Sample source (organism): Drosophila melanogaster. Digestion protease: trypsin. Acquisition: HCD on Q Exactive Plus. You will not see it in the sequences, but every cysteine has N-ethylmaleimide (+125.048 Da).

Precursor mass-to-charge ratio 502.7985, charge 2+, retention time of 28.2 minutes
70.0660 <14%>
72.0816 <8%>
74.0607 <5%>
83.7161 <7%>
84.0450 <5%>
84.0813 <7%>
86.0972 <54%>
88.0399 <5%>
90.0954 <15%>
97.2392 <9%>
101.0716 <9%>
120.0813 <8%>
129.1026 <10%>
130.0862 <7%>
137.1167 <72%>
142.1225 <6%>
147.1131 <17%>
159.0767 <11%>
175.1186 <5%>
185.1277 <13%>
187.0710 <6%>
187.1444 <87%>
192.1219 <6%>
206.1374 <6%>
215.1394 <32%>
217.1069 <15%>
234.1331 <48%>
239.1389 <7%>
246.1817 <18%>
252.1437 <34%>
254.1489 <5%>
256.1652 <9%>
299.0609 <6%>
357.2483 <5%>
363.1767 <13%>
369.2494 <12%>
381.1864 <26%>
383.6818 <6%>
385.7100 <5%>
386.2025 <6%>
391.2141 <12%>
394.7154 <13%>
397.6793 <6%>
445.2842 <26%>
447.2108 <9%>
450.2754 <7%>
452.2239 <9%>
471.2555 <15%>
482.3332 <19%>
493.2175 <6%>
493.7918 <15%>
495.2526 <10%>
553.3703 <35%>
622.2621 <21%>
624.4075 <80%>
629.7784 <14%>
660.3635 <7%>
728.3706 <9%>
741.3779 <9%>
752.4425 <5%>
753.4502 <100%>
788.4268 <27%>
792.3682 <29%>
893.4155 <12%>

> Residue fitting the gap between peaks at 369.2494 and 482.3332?
The step is 113.0838; leucine or isoleucine (L/I) has residue mass 113.0841 and matches it.

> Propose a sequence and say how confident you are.
* DK(+8)EAAIIAR(+10) [very high, 99%]

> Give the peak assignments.
imm(E-H2O) 84.0450
imm(L/I) 86.0972
a1 88.0399
y1 185.1277
b2-H2O 234.1331
y2-NH3 239.1389
b2 252.1437
y2 256.1652
b3-H2O 363.1767
y3 369.2494
b3 381.1864
y8++ 445.2842
b4 452.2239
y4 482.3332
prec-H2O++ 493.7918
y5 553.3703
y6 624.4075
y7 753.4502

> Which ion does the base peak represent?
m/z 753.4502 corresponds to y7, i.e. the last 7 residues (EAAIIAR), charge 1+.

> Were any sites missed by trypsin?
Zero.

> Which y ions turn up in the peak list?
y1, y2, y3, y4, y5, y6, y7 and y8.

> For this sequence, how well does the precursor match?
The theoretical m/z is 502.7963, which gives an error of +4.3 ppm.